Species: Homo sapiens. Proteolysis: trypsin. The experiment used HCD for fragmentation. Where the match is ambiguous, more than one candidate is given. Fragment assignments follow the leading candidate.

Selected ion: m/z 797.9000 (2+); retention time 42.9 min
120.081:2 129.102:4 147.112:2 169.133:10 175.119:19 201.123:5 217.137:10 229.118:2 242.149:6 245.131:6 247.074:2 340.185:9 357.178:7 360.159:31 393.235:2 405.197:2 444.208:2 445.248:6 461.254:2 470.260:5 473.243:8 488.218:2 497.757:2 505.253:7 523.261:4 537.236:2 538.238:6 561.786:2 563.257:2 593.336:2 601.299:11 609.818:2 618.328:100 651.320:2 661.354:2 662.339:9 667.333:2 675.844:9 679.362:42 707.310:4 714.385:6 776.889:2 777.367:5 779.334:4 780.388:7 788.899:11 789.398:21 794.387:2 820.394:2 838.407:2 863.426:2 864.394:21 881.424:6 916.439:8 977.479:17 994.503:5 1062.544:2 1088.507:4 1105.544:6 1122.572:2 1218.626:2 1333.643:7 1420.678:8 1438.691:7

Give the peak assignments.
618.33 y10(2+), 679.36 y5, 360.16 b3, 789.40 precursor-NH3(2+), 864.39 y7-NH3, 175.12 y1, 977.48 y8-NH3, 788.90 precursor-H2O(2+), 601.30 b5, 217.14 a2, 675.84 y11(2+), 662.34 y5-NH3, 916.44 b8, 1420.68 b12, 473.24 b4, 357.18 int(DLQ), 505.25 int(SNFR), 1333.64 y11-NH3, 245.13 b2, 242.15 int(LQ), 1105.54 y9-NH3, 881.42 y7, 445.25 a4, 714.39 b6, 777.37 y6-NH3, 994.50 y8, 470.26 int(DLQL), 201.12 int(LS), 444.21 int(QLSD), 247.07 int(MD), 609.82 y10-NH3(2+), 120.08 immonium F, 497.76 y8(2+), 488.22 int(MDLQ), 229.12 int(DL), 661.35 y5-H2O, 561.79 y9(2+), 794.39 y6, 1122.57 y9, 667.33 y11-NH3(2+), 1218.63 y10-NH3

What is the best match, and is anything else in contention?
1. LMDLQLSDSNFRR | 99%

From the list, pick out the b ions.
b2, b3, b4, b5, b6, b8 and b12.

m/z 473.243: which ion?
The signal at m/z 473.243 is annotated b4: the first 4 residues (LMDL), charge 1+.

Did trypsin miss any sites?
1, located after R12.